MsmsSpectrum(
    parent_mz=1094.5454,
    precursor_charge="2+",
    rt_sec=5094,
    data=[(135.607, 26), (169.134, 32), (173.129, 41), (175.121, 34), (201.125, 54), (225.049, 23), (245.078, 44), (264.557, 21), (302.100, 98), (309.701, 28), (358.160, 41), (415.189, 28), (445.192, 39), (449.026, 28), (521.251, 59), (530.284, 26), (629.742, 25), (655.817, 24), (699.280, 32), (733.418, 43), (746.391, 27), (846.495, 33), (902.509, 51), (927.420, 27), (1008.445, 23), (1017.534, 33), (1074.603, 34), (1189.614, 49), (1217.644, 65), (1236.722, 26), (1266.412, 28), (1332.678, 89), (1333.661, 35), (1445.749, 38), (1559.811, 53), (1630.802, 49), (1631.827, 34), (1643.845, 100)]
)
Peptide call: SLEDLANLDSLDGVDTELIR (90%)
Chemical formula: C92H154N24O37
Precursor error: -6.6 ppm
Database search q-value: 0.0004
Protein: Inner membrane assembly complex subunit 17 (INA17, Q02888)
Position in protein: 48-67
Protein's organism: Saccharomyces cerevisiae
Observed mass: 2187.076 Da
Order not shown by the fragments: S1-L2, E3-D4, S10-L11, G13-V14, D15-I19
Ions assigned: 175.121 -> y1, 746.391 -> y6, 902.509 -> y8, 1017.534 -> y9, 1217.644 -> y11, 1332.678 -> y12, 1445.749 -> y13, 1559.811 -> y14, 1630.802 -> y15, 201.125 -> b2, 445.192 -> b4, 173.129 -> a2
Probable second peptide in the scan: DADIEPEDIDEVILVGGMTR/2 at m/z 1094.03, with 302.100 -> b3, 521.251 -> y5, 846.495 -> y8, 1074.603 -> y10, 1643.845 -> y15

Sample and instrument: The sample under study is from Saccharomyces cerevisiae. The sample: material: mitochondria; genotype: wild type; method: Orbitrap Exploris 480, DDA positive mode. The digest was prepared with trypsin. Note that fragmentation was by HCD.